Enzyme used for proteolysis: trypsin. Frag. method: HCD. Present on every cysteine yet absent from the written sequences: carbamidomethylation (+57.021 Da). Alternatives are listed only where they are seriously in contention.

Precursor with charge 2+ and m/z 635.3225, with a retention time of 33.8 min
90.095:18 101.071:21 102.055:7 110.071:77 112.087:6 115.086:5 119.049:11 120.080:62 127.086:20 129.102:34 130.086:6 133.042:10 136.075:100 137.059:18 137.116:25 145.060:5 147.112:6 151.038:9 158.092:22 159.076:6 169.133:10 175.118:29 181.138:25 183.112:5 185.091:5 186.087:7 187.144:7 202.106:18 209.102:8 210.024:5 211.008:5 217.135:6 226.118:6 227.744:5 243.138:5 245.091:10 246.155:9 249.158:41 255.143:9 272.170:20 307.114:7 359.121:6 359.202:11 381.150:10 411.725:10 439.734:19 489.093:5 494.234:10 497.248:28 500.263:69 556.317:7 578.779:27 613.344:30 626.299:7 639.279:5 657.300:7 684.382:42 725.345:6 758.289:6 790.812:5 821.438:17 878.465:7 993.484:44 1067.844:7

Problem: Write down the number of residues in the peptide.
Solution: A total of 11 residues.

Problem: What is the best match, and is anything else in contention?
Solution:
  LYN(+0.98)GHALPMPR (confidence 99%)

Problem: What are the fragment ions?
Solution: [(110.07, "Imm-H"), (112.09, "Imm-R-NH3"), (136.08, "Imm-Y"), (158.09, "y_1-NH3"), (175.12, "y_1"), (209.10, "internal-HA"), (249.16, "a_2"), (255.14, "y_2-NH3"), (272.17, "y_2"), (381.15, "internal-N(+0.98)GHA"), (439.73, "y_8++"), (497.25, "y_9++"), (500.26, "y_4"), (578.78, "y_10++"), (613.34, "y_5"), (639.28, "b_6-H2O"), (657.30, "b_6"), (684.38, "y_6"), (821.44, "y_7"), (878.47, "y_8"), (993.48, "y_9")]

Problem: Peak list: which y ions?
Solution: y1, y2, y4, y5, y6, y7, y8, y9 and y10.

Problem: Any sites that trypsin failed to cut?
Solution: No missed sites.

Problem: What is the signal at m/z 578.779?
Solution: The signal at m/z 578.779 is annotated y_10++: the last 10 residues (YNGHALPMPR), charge 2+.

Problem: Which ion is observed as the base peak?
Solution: That's Imm-Y at m/z 136.075, in other words the immonium ion of tyrosine.